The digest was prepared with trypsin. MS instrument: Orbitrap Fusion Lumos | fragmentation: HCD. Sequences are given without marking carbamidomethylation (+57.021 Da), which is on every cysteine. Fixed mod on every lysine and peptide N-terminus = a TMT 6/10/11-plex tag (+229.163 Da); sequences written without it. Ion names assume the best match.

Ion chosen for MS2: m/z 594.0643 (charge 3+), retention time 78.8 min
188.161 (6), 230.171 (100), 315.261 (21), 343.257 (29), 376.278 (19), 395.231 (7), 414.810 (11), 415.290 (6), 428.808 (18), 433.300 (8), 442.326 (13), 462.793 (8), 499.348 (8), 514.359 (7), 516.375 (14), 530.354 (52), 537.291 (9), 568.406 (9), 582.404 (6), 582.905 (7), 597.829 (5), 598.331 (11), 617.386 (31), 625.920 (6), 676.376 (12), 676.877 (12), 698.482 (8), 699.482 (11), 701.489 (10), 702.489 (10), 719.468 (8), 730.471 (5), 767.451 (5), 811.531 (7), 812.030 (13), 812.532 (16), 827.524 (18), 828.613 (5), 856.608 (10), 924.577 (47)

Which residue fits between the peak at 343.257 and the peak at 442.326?
Measured gap 99.069 versus residue mass 99.068: a match to valine (V).

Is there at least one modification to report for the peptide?
No reportable modification.

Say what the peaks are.
376.278 y1, 433.300 y2, 530.354 y3, 617.386 y4, 730.471 y5, 827.524 y6, 924.577 y7, 462.793 y7^2, 719.468 y10^2, 343.257 b1, 442.326 b2, 499.348 b3, 856.608 b4, 428.808 b4^2, 582.404 b7^2, 625.920 b8^2, 415.290 y2-18, 315.261 a1, 828.613 a4, 395.231 internal-PPLS, 514.359 internal-VGK, 230.171 tag ion, 582.905 b7^2 M+1

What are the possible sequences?
IVGKPPLSPGK - 99%

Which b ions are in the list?
b1, b2, b3, b4, b7 and b8.

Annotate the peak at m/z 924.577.
At m/z 924.577: y7, corresponding to the last 7 residues (PPLSPGK), charge 1+.

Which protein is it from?
YdjG (Dhaf_3076, B8G038), residues 315 to 325.

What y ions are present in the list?
y1, y2, y3, y4, y5, y6, y7 and y10.